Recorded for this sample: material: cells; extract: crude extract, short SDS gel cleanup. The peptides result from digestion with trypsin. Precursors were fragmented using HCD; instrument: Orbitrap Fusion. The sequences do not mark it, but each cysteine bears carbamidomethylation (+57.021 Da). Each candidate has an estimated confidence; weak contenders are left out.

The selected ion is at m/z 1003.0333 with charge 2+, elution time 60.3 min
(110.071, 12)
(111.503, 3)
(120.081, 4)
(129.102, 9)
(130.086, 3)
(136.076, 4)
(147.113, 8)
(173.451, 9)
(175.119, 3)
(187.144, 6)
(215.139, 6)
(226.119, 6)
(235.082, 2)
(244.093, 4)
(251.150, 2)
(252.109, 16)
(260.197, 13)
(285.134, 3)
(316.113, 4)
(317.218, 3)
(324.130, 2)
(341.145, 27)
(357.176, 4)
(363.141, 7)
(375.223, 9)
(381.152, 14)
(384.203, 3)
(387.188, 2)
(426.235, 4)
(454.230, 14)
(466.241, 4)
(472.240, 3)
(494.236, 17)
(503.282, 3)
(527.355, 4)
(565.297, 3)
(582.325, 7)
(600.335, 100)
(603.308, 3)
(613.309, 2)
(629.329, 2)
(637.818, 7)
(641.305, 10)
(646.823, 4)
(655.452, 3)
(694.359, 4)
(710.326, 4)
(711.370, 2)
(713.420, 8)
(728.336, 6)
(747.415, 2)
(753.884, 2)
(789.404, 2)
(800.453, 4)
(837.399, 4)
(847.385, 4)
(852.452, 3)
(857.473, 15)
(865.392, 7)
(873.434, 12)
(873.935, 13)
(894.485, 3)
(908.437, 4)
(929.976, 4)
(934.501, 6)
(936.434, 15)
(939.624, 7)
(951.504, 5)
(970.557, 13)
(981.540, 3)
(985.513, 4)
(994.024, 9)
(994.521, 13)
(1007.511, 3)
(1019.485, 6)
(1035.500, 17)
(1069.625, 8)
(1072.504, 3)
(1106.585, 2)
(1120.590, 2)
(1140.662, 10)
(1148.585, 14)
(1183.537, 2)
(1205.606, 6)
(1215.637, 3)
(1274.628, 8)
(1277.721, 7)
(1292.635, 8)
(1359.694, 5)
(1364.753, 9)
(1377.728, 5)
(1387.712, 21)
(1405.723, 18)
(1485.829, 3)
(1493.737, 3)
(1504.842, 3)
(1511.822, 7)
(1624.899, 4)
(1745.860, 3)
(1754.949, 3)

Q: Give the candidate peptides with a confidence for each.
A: HNEIFSHAVLGSIPQDLK
Conf.: 99%

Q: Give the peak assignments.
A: {"147.113": "y1", "260.197": "y2", "375.223": "y3", "503.282": "y4", "600.335": "y5", "713.420": "y6", "800.453": "y7", "857.473": "y8", "970.557": "y9", "1069.625": "y10", "1140.662": "y11", "1277.721": "y12", "1364.753": "y13", "1511.822": "y14", "1624.899": "y15", "934.501": "y17 2+", "252.109": "b2", "381.152": "b3", "494.236": "b4", "641.305": "b5", "728.336": "b6", "865.392": "b7", "936.434": "b8", "1035.500": "b9", "1148.585": "b10", "1205.606": "b11", "603.308": "b11 2+", "1292.635": "b12", "646.823": "b12 2+", "1405.723": "b13", "1745.860": "b16", "873.434": "b16 2+", "929.976": "b17 2+", "129.102": "y1-H2O", "130.086": "y1-NH3", "582.325": "y5-H2O", "747.415": "y14-H2O 2+", "235.082": "b2-NH3", "363.141": "b3-H2O", "710.326": "b6-H2O", "847.385": "b7-H2O", "1274.628": "b12-H2O", "637.818": "b12-H2O 2+", "1387.712": "b13-H2O", "694.359": "b13-H2O 2+", "466.241": "a4", "613.309": "a5", "837.399": "a7", "908.437": "a8", "1007.511": "a9", "1120.590": "a10", "1377.728": "a13", "994.024": "parent-H2O 2+", "994.521": "parent-NH3 2+", "226.119": "internal PQ", "244.093": "internal NE", "341.145": "internal PQD", "357.176": "internal NEI", "426.235": "internal SIPQ", "454.230": "internal IPQD", "110.071": "imm H", "120.081": "imm F", "873.935": "b16 2+ isotope"}

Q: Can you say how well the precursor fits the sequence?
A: Using the theoretical m/z of 1003.0287, one obtains an error of +4.6 ppm.

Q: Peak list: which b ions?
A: b2, b3, b4, b5, b6, b7, b8, b9, b10, b11, b12, b13, b16 and b17.

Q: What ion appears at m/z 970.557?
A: m/z 970.557 is y9: the last 9 residues (LGSIPQDLK), charge 1+.

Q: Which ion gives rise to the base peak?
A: m/z 600.335 corresponds to y5, i.e. the last 5 residues (PQDLK), charge 1+.